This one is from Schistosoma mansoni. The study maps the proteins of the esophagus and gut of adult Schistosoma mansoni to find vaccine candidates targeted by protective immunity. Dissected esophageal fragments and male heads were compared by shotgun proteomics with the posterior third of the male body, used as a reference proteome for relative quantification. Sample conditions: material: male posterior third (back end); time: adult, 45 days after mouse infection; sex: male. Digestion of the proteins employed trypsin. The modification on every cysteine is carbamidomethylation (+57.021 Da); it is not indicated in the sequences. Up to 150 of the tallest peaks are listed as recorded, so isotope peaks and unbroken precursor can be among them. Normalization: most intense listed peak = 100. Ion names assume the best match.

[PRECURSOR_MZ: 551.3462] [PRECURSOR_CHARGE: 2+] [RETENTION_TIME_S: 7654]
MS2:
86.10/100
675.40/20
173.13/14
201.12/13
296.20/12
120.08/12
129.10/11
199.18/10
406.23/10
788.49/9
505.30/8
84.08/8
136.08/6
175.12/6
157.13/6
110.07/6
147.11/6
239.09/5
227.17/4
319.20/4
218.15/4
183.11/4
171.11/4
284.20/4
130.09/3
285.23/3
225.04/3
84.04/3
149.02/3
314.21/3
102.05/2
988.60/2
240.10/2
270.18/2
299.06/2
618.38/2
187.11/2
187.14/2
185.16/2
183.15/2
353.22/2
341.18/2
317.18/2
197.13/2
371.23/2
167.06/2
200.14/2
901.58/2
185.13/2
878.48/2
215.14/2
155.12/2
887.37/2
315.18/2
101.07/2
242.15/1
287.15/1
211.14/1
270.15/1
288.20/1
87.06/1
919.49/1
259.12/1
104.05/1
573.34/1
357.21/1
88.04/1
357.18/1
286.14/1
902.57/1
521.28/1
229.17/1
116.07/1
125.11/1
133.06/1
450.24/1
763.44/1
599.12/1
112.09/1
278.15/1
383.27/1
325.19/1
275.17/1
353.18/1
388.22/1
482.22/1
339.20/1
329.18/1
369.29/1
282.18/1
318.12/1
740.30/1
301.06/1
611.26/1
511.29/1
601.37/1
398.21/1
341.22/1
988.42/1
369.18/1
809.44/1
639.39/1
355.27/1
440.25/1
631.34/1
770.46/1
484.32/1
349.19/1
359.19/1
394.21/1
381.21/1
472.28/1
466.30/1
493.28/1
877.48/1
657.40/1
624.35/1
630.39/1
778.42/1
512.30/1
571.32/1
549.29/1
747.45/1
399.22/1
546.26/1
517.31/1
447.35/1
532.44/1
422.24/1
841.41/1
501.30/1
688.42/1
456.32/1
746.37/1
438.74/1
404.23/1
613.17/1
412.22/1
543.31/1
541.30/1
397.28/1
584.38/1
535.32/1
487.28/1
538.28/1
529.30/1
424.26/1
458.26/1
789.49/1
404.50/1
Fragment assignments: 147.11 = y1 +K, 218.15 = y2 +A, 319.20 = y3 +T, 406.23 = y4 +S, 505.30 = y5 +V, 618.38 = y6 +I, 675.40 = y7 +G, 788.49 = y8 +L, 988.60 = y10 +SL, 201.12 = b2 +LS, 314.21 = b3 +L, 129.10 = y1-H2O, 130.09 = y1-NH3, 200.14 = y2-H2O, 388.22 = y4-H2O, 487.28 = y5-H2O, 657.40 = y7-H2O, 183.11 = b2-H2O, 296.20 = b3-H2O, 466.30 = b5-H2O, 173.13 = a2, 171.11 = int(LG), 187.11 = int(VS), 199.18 = int(LL-CO), 227.17 = int(LL), 270.18 = int(GIV), 284.20 = int(LLG), 357.21 = int(GIVS), 359.19 = int(VSTA), 371.23 = int(SLLG), 383.27 = int(LGIV), 397.28 = int(LLGI), 84.08 = imm. K-NH3, 86.10 = imm. L/I, 789.49 = y8 M+1
Potential peptides:
#1 LSLLGIVSTAK (prob. 99%)
Formula: C50H92N12O15; Monoisotopic mass: 1100.6805 Da; Matched intensity: 65%; Bonds covered: 10 of 10; Protein match: Putative amidase (A0A3Q0KBP6); Protein's organism: Schistosoma mansoni; Measured neutral mass: 1100.678 Da; Residues whose order the peaks leave open: none